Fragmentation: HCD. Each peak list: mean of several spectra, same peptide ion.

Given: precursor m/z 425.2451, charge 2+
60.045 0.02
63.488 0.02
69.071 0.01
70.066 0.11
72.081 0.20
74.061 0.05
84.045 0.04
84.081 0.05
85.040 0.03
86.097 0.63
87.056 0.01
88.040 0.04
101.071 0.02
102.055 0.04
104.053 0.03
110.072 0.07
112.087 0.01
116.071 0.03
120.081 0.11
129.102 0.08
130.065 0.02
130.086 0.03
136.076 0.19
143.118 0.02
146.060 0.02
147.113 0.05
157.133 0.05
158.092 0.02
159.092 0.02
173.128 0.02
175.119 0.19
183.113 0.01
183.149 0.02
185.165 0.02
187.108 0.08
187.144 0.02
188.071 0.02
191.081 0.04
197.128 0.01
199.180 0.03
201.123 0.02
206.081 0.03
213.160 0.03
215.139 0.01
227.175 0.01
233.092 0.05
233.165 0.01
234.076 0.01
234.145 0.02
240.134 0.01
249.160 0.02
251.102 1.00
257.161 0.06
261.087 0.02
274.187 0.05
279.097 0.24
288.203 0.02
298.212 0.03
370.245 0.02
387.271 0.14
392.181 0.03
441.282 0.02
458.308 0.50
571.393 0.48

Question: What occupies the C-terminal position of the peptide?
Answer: It is arginine (R).

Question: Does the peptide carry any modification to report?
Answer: No, none.

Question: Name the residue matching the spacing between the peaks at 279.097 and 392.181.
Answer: For a gap of 113.084, the match is leucine or isoleucine (L/I), with residue mass 113.084.

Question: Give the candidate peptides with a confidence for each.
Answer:
1. DYLALVR: 0.99

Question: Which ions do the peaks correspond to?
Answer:
- immonium V, 72.081
- immonium L/I, 86.097
- a1, 88.040
- immonium R-NH3, 112.087
- immonium Y, 136.076
- y1-NH3, 158.092
- y1, 175.119
- LV-CO internal, 185.165
- LV internal, 213.160
- a2, 251.102
- y2-NH3, 257.161
- b2-H2O, 261.087
- y2, 274.187
- b2, 279.097
- LAL internal, 298.212
- y3-NH3, 370.245
- y3, 387.271
- b3, 392.181
- y4-NH3, 441.282
- y4, 458.308
- y5, 571.393